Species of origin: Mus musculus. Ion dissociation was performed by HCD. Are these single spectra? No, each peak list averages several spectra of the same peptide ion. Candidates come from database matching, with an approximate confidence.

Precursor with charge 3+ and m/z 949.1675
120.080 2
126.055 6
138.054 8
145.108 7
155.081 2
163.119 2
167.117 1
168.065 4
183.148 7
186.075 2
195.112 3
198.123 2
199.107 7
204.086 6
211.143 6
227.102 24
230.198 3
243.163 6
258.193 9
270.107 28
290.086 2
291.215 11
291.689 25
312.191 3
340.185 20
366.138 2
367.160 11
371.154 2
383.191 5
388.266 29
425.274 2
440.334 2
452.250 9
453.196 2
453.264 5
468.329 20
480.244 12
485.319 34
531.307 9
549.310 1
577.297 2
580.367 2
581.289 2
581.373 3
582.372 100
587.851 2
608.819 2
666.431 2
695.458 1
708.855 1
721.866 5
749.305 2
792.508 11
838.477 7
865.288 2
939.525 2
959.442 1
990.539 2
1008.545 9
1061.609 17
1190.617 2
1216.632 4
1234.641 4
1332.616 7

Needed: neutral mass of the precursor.
Mass (neutral) 2844.481 Da, computed as (m/z − 1.00728) × 3.

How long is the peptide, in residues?
24 residues in total.

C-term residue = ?
The residue is lysine (K).

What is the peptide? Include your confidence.
(+144.10)-IPLPTGDTS(+79.97)PEPELLPGDPLPPPK(+144.10)
Reliability: 98%

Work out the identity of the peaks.
cleaved tag 145.108, internal-PG 155.081, internal-PP-CO 167.117, internal-PL-CO 183.148, internal-PP 195.112, internal-PT 199.107, internal-PL 211.143, internal-PE 227.102, a1 230.198, y3²⁺ 243.163, b1 258.193, internal-PGD 270.107, y1 291.215, y4²⁺ 291.689, internal-LPT 312.191, internal-PEL 340.185, internal-PGDP 367.160, internal-PTGD 371.154, internal-LPGD 383.191, y2 388.266, a3 440.334, internal-PEPE 453.196, internal-PELL 453.264, b3 468.329, internal-PGDPL 480.244, y3 485.319, y9²⁺ 531.307, internal-PGDPLP 577.297, internal-PLPTGD 581.289, y4 582.372, y10²⁺ 587.851, b5 666.431, y5 695.458, y6 792.508, b7 838.477, b8 939.525, b9-H3PO4 1008.545, y9 1061.609, b11-H3PO4 1234.641, b11 1332.616

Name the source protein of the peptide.
Eukaryotic translation initiation factor 3 subunit G (Eif3g, Q9Z1D1), residues 34 to 57.

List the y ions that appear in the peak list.
y1, y2, y3, y4, y5, y6, y9 and y10.

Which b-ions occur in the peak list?
b1, b3, b5, b7, b8 and b11.